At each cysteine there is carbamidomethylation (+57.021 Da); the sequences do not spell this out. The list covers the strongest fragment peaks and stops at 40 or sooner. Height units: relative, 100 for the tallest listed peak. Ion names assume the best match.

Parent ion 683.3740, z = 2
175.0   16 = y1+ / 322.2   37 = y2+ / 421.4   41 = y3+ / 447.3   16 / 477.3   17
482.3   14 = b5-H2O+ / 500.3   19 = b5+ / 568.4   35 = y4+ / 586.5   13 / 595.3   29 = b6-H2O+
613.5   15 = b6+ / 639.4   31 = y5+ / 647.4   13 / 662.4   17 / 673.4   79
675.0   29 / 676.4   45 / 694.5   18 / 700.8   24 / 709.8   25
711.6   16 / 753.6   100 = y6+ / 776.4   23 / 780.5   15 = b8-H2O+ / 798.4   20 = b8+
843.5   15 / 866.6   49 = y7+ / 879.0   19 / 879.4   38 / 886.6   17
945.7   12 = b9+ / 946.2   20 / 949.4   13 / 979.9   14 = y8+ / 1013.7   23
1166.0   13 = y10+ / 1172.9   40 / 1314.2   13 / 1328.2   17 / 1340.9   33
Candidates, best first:
  EAADLINAFVFR (0.99)
Explained intensity: 44%
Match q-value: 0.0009
Protein: Immunoglobulin-like fold-containing and DUF5011 (dnl_07800, A0A975B4D6)
Protein positions: 54-65
Precursor neutral mass: 1364.733 Da

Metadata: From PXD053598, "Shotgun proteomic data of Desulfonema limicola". The sample was obtained from Desulfonema limicola str. Jadebusen. Proteogenomic study of substrate-dependent catabolic and regulatory networks in the sulfate-reducing family Desulfobacteraceae. This dataset covers shotgun proteomes (soluble fraction) of Desulfonema limicola grown anaerobically with different organic substrates, here butyrate and a fatty acid mix, in biological replicates. Sample details: strain: Jadebusen; material: cells; extract: whole-cell urea/thiourea lysate, tryptic in-solution digest (shotgun). Peptides were generated by digestion with trypsin. Measured on Bruker Daltonics amaZon series. Fragment m/z values are accurate only to about 0.5.